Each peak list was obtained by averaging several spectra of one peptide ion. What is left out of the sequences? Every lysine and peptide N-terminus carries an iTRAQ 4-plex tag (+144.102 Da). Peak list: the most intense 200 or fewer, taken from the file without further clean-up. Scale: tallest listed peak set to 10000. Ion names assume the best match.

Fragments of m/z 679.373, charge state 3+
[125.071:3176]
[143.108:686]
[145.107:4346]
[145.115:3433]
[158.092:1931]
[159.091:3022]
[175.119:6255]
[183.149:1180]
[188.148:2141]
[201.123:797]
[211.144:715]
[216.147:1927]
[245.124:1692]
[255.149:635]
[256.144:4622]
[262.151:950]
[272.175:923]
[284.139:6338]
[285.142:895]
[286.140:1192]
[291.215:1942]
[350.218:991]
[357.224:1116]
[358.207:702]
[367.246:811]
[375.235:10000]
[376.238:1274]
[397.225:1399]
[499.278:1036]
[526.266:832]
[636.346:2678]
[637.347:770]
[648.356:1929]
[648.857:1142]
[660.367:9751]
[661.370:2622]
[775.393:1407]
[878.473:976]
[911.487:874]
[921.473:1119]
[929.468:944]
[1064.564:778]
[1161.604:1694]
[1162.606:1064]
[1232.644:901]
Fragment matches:
y1 175.119
y2 262.151
y3 375.235
y6 660.367
y7 775.393
y9 929.468
y12^2+ 648.356
b1 216.147
b3 499.278
y1-17 158.092
y2-17 245.124
y3-18 357.224
y3-17 358.207
internal PL-28 183.149
internal LS 201.123
internal PL 211.144
internal PW-28 256.144
internal PW 284.139
internal N(deam)GL 286.140
internal PLR 367.246
internal PWL 397.225
internal PWLE 526.266
internal PLRGPN(deam) 636.346
immonium W 159.091
intact tag 145.107
internal PW iso1 285.142
y3 iso1 376.238
internal PLRGPN(deam) iso1 637.347
y12^2+ iso1 648.857
y6 iso1 661.370
Likeliest peptide: APWLEPLRGPN(deam)GLDLSR (0.99)
Mods: deamidation on N11
Calculated monoisotopic mass: 2035.0973 Da
Intensity explained: 78%
Protein match: Photosystem II CP43 reaction center protein (psbC, P56778)
Residues: 363-379
Organism: Arabidopsis thaliana
Residues the ladder does not order: P2-W3, L4-E5, P6-R8, G9-P10, G12-D14

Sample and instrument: The sample material stems from Arabidopsis thaliana. Tandem mass spectra were obtained by HCD.